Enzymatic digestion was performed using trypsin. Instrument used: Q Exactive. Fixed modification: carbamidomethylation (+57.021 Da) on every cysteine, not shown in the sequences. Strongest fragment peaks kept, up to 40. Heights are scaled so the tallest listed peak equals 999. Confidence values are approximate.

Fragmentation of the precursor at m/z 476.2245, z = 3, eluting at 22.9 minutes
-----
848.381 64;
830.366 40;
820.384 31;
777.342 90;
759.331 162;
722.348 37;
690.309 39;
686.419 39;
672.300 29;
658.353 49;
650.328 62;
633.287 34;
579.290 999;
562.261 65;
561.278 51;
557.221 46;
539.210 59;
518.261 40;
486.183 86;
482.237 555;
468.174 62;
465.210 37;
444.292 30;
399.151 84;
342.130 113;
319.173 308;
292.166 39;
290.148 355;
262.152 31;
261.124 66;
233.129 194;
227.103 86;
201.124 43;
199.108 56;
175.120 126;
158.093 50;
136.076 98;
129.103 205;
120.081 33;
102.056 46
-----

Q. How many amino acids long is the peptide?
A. The peptide is 13 residues long.

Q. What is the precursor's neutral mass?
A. Neutral mass: 1425.652 Da; formula: (m/z − 1.00728) × 3.

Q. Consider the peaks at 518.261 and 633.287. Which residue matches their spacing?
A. The spacing comes out at 115.026. That corresponds to aspartate (D), residue mass 115.027.

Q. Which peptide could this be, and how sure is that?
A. KYPEDGSAPYGSR
Certainty: very high, 99%

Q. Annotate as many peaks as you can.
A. 579.29 [y5], 482.24 [y4], 290.15 [y5^2+], 319.17 [y3], 233.13 [int(YP-CO)], 759.33 [b7-H2O], 175.12 [y1], 342.13 [int(PED)], 136.08 [Imm-Y], 777.34 [b7], 227.10 [int(PE)], 486.18 [int(PEDGS)], 399.15 [int(PEDG)], 261.12 [int(YP)], 562.26 [y5-NH3], 848.38 [b8], 650.33 [y6], 199.11 [int(PE-CO)], 561.28 [y5-H2O], 158.09 [y1-NH3], 102.06 [Imm-E], 557.22 [int(PEDGSA)], 518.26 [b4], 830.37 [b8-H2O], 292.17 [b2], 690.31 [b6], 465.21 [y4-NH3], 633.29 [b5], 262.15 [y2], 820.38 [a8], 672.30 [b6-H2O]

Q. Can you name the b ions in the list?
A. b2, b4, b5, b6, b7 and b8.

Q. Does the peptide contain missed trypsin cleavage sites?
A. 1, after K1.